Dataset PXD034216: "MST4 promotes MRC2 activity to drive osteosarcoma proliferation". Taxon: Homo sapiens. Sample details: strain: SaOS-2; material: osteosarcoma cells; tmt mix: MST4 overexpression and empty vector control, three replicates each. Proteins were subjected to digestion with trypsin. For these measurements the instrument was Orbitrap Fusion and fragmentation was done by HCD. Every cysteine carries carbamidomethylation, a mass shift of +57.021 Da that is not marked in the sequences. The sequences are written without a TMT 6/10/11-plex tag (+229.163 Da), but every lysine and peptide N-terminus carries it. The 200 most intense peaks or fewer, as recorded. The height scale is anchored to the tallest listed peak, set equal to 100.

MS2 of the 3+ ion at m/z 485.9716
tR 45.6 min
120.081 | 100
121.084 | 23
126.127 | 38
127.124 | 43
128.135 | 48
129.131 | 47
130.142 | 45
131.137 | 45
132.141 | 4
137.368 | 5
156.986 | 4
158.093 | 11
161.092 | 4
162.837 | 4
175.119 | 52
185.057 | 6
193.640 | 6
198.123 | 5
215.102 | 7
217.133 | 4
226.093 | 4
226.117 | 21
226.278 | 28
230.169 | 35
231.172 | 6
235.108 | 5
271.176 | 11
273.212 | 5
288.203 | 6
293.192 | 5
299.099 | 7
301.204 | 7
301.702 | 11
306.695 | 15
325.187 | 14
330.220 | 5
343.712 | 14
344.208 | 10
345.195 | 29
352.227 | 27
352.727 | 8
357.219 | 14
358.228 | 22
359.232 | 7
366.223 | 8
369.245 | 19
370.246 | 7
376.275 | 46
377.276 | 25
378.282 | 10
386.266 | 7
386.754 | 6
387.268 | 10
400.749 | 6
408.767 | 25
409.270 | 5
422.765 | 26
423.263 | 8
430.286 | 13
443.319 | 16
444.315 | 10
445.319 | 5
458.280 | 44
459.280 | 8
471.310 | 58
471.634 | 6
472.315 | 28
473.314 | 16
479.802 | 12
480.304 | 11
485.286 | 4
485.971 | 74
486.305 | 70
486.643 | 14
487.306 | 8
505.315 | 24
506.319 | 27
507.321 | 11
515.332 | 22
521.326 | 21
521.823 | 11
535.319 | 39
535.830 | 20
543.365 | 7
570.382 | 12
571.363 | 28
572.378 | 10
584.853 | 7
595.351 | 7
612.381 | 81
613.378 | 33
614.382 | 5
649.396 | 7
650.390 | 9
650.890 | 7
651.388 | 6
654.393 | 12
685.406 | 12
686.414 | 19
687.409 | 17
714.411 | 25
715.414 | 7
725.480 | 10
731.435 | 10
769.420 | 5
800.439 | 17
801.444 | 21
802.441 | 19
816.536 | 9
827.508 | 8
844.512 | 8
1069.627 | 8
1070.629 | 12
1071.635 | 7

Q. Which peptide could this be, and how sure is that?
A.
- RPFTIPQVLR (prob. 99%)

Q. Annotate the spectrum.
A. 175.119: y1; 288.203: y2; 387.268: y3; 515.332: y4; 612.381: y5; 306.695: y5(2+); 725.480: y6; 1070.629: y9; 535.830: y9(2+); 386.266: b1; 193.640: b1(2+); 731.435: b4; 366.223: b4(2+); 844.512: b5; 422.765: b5(2+); 1069.627: b7; 535.319: b7(2+); 584.853: b8(2+); 158.093: y1-17; 271.176: y2-17; 595.351: y5-17; 714.411: b4-17; 357.219: b4-18(2+); 827.508: b5-17; 485.971: precursor(3+); 325.187: int(PQV); 120.081: immonium F; 230.169: intact tag; 126.127: reporter; 127.124: reporter; 128.135: reporter; 129.131: reporter; 130.142: reporter; 131.137: reporter; 121.084: immonium F isotope; 132.141: reporter isotope; 231.172: intact tag isotope; 423.263: b5(2+) isotope; 486.305: precursor(3+) isotope; 486.643: precursor(3+) 2nd isotope; 715.414: b4-17 isotope; 1071.635: y9 isotope